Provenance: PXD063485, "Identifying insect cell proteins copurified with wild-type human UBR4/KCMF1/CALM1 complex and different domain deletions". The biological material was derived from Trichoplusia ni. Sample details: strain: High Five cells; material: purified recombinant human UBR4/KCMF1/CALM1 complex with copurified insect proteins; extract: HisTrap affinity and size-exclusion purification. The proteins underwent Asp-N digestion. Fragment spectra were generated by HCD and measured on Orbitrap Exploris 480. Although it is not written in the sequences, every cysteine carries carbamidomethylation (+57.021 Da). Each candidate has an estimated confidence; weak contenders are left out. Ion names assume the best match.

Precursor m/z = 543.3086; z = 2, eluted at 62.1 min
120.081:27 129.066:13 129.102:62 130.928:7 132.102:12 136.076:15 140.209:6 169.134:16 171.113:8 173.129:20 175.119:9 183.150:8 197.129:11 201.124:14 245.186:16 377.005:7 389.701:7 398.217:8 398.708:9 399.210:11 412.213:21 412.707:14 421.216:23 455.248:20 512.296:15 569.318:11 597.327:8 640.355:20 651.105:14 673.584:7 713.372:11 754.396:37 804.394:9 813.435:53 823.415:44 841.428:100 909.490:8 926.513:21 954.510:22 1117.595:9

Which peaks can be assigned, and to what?
| m/z | ion |
|---|---|
| 132.10 | y1 |
| 245.19 | y2 |
| 129.07 | b2 |
| 399.21 | b4 |
| 512.30 | b5 |
| 569.32 | b6 |
| 640.36 | b7 |
| 754.40 | b8 |
| 841.43 | b9 |
| 421.22 | b9^2+ |
| 954.51 | b10 |
| 823.42 | b9-H2O |
| 412.21 | b9-H2O^2+ |
| 412.71 | b9-NH3^2+ |
| 813.44 | a9 |
| 926.51 | a10 |
| 171.11 | int. LG |
| 173.13 | int. SL-CO |
| 201.12 | int. SL |

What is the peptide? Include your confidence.
GANRLGANSLL
Match confidence: 0.99
Could also be: -

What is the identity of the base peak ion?
For m/z 841.428, the assignment is b9: the first 9 residues (GANRLGANS), charge 1+.

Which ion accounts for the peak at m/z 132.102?
Ion y1 is the peak at m/z 132.102: the last residue (L), charge 1+.